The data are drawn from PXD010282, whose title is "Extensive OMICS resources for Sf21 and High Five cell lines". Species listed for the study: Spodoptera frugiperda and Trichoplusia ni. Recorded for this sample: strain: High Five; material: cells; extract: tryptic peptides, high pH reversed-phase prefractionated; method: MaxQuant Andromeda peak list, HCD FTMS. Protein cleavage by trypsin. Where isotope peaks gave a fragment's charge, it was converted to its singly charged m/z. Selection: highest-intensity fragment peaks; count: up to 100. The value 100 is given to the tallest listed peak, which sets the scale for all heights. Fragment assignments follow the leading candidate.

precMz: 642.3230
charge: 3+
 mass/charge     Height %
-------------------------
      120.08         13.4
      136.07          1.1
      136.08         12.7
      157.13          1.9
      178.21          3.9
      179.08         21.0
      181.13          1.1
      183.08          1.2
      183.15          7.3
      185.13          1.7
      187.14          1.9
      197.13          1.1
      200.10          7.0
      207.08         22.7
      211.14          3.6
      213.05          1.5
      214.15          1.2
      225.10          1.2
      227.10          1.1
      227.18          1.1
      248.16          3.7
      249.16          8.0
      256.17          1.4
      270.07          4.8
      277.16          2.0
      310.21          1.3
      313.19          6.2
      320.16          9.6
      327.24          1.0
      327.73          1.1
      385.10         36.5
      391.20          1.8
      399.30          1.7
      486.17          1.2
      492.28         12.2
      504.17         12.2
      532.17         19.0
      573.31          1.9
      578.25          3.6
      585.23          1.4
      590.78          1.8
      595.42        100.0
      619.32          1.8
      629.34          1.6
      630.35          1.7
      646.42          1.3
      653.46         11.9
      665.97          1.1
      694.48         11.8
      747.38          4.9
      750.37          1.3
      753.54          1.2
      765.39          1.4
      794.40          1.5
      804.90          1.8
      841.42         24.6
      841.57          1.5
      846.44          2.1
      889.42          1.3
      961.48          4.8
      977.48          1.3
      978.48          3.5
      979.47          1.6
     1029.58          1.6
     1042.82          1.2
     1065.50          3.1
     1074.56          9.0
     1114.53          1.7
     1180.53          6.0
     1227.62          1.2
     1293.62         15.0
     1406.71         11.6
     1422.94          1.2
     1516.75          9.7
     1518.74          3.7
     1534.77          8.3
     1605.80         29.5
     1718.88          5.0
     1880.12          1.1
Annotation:
248.16,y2+ +TK
492.28,y4+ +PF
629.34,y5+ +H
841.42,y7+ +PD
978.48,y8+ +H
1065.50,y9+ +S
1180.53,y10+ +D
590.78,y10++
1293.62,y11+ +L
1406.71,y12+ +L
1534.77,y13+ +Q
1605.80,y14+ +A
1718.88,y15+ +I
207.08,b1+ +[Carbamyl]-Y
320.16,b2+ +I
391.20,b3+ +A
1516.75,y13-H2O+
794.40,y14-H2O++
179.08,a1+
157.13,IA-CO internal
185.13,IA internal
200.10,AQ internal
225.10,SH internal
227.18,LL internal
313.19,IAQ internal
120.08,F immonium
136.08,Y immonium
Rank 1: [Carbamyl]-YIAQLLDSHPDHPFTK
Estimated confidence: strong
Calculated monoisotopic mass: 1923.9479 Da | Explained intensity: 45% | Backbone bonds with an ion: 12 of 15 | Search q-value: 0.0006 | Residues whose order the peaks leave open: P10-D11, P13-F14, T15-K16